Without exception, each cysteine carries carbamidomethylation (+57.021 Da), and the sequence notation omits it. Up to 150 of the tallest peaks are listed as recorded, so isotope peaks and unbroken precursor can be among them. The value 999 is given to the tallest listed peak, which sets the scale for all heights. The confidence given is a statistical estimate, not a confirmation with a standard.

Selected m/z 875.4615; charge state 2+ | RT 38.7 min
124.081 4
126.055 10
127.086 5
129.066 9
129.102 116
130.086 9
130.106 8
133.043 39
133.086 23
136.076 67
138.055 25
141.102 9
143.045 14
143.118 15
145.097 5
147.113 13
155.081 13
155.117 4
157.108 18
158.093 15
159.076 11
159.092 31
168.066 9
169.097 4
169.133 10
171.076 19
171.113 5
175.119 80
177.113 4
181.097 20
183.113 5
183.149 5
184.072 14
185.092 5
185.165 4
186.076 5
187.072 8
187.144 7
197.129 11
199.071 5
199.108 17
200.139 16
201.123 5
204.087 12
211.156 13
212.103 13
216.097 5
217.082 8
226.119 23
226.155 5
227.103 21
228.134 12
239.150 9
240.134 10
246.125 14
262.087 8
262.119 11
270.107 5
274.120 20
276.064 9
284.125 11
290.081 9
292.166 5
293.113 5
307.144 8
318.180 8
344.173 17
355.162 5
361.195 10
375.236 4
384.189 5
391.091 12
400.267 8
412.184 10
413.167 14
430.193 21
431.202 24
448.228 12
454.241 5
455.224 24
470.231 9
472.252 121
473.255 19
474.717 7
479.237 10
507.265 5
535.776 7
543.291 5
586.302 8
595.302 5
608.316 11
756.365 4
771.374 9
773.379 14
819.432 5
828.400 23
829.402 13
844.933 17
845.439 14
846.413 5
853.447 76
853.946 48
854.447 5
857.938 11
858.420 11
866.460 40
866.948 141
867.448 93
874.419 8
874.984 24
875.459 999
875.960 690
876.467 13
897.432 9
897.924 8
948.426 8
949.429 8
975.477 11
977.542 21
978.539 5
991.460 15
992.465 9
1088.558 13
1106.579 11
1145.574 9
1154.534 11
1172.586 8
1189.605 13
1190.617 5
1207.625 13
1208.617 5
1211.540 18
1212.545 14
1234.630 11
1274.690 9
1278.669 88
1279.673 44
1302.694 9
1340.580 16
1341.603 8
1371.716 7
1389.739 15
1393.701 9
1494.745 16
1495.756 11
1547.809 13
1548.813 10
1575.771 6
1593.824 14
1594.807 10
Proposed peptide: RVTDATETTITISWR, 99%
Precursor mass error: +1.6 ppm; Matched intensity: 68%; From protein: Fibronectin (FN1, P02751); Neutral mass: 1748.908 Da; Order taken from the database: none
Peaks accounted for: y1-H2O (157.108); y1-NH3 (158.093); internal-DA-CO (159.076); imm W (159.092); y1 (175.119); internal-VT-H2O (183.113); internal-DA (187.072); internal-TD-H2O (199.071); internal-VT (201.123); internal-TD (217.082); b2-NH3 (239.150); internal-SW-CO (246.125); internal-SW (274.120); y2-NH3 (344.173); y2 (361.195); y3-NH3 (431.202); y3 (448.228); b4-H2O (454.241); b4-NH3 (455.224); b4 (472.252); b4 iso1 (473.255); b9-H2O++ (479.237); b10-H2O++ (535.776); b5 (543.291); b11-H2O++ (586.302); b11++ (595.302); b7-NH3 (756.365); b7 (773.379); precursor-H2O++ (866.460); precursor-NH3++ (866.948); precursor-NH3++ iso1 (867.448); precursor++ (875.459); precursor++ iso1 (875.960); precursor++ iso2 (876.467); b9 (975.477); y8 (977.542); y8 iso1 (978.539); b10 (1088.558); y9 (1106.579); b11-NH3 (1172.586); b11 (1189.605); b11 iso1 (1190.617); y10 (1207.625); a12 (1274.690); y11 (1278.669); y11 iso1 (1279.673); b12 (1302.694); b13-H2O (1371.716); b13 (1389.739); y12 (1393.701); y13 (1494.745); y13 iso1 (1495.756); y14 (1593.824)

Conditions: Sample from Homo sapiens. MS/MS fragmentation: HCD.